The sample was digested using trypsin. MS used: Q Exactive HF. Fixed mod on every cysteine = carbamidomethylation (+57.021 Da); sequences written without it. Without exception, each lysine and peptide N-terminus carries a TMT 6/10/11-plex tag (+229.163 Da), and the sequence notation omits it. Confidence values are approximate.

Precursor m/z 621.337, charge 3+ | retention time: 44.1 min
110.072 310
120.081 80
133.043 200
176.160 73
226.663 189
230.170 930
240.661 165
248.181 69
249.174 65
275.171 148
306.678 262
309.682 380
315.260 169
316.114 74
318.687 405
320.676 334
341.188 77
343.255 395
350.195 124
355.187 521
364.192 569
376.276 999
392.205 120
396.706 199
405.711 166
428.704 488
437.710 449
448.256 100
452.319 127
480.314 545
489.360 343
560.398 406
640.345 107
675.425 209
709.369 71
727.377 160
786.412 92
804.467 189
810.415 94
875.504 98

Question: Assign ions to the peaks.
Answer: 110.072 = Imm-H, 133.043 = Imm-C(cam), 230.170 = whole tag, 240.661 = b2^2, 315.260 = a1, 316.114 = internal-AED, 320.676 = b3^2, 343.255 = b1, 355.187 = b4-H2O^2, 364.192 = b4^2, 376.276 = y1, 428.704 = b5-H2O^2, 437.710 = b5^2, 452.319 = a2, 480.314 = b2, 489.360 = y2, 560.398 = y3, 640.345 = b3, 675.425 = y4, 709.369 = b4-H2O, 727.377 = b4, 804.467 = y5, 810.415 = b5-CH4SO, 875.504 = y6

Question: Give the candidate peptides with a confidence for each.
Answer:
- LHCSM(ox)LAEDAIK (99%)

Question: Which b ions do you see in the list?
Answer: b1, b2, b3, b4 and b5.

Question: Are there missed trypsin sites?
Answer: Missed sites: 0.